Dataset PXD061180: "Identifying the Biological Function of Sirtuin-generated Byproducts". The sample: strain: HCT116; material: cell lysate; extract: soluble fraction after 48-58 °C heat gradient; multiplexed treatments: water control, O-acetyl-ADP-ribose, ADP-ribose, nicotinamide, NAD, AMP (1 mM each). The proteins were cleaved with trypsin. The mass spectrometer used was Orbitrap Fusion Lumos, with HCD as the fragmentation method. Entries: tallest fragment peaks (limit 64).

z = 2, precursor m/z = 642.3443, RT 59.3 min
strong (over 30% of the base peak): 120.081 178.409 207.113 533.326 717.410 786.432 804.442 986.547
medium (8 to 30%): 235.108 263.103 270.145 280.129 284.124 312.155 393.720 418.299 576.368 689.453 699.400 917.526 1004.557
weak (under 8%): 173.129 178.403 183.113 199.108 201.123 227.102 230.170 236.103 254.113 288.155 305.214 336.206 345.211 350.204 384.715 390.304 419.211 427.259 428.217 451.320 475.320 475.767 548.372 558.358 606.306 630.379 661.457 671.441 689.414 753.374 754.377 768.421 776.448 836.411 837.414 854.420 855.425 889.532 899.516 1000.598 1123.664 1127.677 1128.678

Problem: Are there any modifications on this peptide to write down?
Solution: Yes. The peptide carries the following: a TMTpro tag on the N-terminus.

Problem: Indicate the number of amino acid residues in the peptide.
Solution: It has 9 residues.

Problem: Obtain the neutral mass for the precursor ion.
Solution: In daltons, 1282.674, from (m/z − 1.00728) × 2.

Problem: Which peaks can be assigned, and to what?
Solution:
280.13 y2
418.30 b1
533.33 b2
630.38 b3
717.41 b4
804.44 b5
917.53 b6
1004.56 b7
263.10 y2-NH3
699.40 b4-H2O
786.43 b5-H2O
899.52 b6-H2O
986.55 b7-H2O
390.30 a1
689.41 a4
776.45 a5
889.53 a6
173.13 internal SL-CO
183.11 internal SL-H2O
201.12 internal SL
207.11 internal SF-CO
235.11 internal SF
270.15 internal SSL-H2O
288.16 internal SSL
120.08 Imm-F
305.21 intact tag

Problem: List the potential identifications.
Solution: (+304.21)-IDPSSLSFN (secure)

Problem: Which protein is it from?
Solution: Scavenger receptor class B member 1 (SCARB1, Q8WTV0), residues 46 to 54.

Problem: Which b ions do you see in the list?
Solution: b1, b2, b3, b4, b5, b6 and b7.